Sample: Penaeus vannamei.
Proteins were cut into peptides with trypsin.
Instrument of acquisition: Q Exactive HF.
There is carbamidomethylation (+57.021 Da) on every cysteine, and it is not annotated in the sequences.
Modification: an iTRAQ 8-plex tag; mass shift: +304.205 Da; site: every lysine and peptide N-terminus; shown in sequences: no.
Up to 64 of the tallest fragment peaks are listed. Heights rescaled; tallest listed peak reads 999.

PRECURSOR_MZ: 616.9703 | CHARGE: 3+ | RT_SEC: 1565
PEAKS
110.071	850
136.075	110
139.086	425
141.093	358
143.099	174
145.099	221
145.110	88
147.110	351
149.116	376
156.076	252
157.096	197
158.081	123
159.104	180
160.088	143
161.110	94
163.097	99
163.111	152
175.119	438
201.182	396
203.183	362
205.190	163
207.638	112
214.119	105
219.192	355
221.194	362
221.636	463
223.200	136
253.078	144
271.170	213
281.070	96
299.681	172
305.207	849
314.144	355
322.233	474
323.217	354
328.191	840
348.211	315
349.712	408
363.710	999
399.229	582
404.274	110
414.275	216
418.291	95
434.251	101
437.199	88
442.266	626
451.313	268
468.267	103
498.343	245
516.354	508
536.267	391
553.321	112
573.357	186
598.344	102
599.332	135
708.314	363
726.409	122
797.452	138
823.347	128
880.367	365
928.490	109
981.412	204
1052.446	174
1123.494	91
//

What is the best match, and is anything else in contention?
HVGGAAATGDGDVMMR
Probability: 0.99

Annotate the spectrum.
175.119 = y1, 437.199 = y3, 536.267 = y4, 708.314 = y6, 823.347 = y7, 880.367 = y8, 981.412 = y9, 1052.446 = y10, 1123.494 = y11, 442.266 = b1, 221.636 = b1^2+, 271.170 = b2^2+, 299.681 = b3^2+, 328.191 = b4^2+, 726.409 = b5, 363.710 = b5^2+, 797.452 = b6, 399.229 = b6^2+, 414.275 = a1, 157.096 = internal VG, 214.119 = internal VGG, 110.071 = imm. H

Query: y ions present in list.
y1, y3, y4, y6, y7, y8, y9, y10 and y11.

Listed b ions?
b1, b2, b3, b4, b5 and b6.

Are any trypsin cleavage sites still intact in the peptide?
No.

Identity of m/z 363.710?
Peak at m/z 363.710, assigned b5^2+: the first 5 residues (HVGGA), charge 2+.